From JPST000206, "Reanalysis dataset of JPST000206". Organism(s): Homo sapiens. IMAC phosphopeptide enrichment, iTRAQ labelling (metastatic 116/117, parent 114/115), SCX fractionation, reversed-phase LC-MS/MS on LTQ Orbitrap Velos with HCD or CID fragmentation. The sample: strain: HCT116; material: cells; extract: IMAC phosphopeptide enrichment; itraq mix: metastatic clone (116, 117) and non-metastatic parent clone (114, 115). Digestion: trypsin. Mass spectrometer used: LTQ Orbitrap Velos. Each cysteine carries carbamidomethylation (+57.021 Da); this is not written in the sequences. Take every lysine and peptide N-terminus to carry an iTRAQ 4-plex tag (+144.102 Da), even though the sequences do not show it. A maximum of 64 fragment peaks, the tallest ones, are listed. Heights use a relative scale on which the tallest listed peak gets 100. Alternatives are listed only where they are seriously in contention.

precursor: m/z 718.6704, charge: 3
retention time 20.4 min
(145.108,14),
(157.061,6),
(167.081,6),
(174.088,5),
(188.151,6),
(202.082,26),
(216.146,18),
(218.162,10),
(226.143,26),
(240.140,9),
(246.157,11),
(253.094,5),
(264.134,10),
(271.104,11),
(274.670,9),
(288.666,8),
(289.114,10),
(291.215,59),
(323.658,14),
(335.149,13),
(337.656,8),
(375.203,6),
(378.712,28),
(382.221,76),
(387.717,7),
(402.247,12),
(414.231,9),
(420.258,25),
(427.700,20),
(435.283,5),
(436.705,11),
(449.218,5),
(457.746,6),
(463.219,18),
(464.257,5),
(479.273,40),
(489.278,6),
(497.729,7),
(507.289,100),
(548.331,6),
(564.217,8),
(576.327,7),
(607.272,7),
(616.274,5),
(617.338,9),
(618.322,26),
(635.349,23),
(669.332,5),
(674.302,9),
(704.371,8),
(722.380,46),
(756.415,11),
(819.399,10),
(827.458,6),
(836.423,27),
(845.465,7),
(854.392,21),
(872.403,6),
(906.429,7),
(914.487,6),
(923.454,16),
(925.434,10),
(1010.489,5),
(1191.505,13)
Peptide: APS(+79.97)PPPTASNSSNSQSEK [99%]
Theoretical neutral mass: 2152.9881 Da; Precursor error: +0.6 ppm; Share of listed intensity explained: 66%; Source protein: Mesoderm induction early response protein 1 (MIER1, Q8N108); Protein's organism: Homo sapiens; Precursor neutral mass: 2152.989 Da
Interpreted peaks:
145.108  cleaved tag
174.088  internal-SN-CO
188.151  a1
202.082  internal-SN
216.146  b1
271.104  internal-SNS-H2O
289.114  internal-SNS
291.215  y1
382.221  b3-H3PO4
402.247  y2-H2O
420.258  y2
479.273  b4-H3PO4
489.278  y3-H2O
507.289  y3
576.327  b5-H3PO4
617.338  y4-H2O
618.322  y4-NH3
635.349  y4
674.302  b5
704.371  y5-H2O
722.380  y5
819.399  y6-NH3
836.423  y6
845.465  b8-H3PO4
854.392  b7-H2O
872.403  b7
906.429  y7-NH3
923.454  y7
925.434  b8-H2O
1010.489  y8